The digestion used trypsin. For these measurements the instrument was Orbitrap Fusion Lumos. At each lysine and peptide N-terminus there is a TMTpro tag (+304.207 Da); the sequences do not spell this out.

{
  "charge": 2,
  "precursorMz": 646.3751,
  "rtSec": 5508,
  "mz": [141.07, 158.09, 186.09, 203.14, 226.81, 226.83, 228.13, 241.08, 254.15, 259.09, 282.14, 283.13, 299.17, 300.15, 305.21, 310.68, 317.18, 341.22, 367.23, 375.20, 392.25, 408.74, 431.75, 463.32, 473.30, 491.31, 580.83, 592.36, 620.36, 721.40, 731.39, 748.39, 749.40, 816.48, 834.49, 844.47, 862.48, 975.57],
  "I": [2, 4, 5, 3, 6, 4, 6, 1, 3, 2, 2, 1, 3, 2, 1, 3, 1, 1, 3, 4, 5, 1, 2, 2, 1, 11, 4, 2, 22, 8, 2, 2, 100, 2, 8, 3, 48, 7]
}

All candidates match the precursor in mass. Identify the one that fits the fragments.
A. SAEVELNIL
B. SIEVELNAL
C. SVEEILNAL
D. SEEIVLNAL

C

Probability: 0.99
Peak assignments: b4 749.40, b5 862.48, b3 620.36, b2 491.31, a4 721.40, a5 834.49, b6 975.57, internal-LN 228.13, b1 392.25, internal-NA 186.09, internal-NA-28 158.09, y2 203.14, y3-18 299.17, b5-18 844.47, b4-18 731.39, internal-EE 259.09, a2 463.32, y3-17 300.15, a3 592.36, y3 317.18, internal-ILN 341.22, b2-18 473.30, internal-EE-18 241.08, tag ion 305.21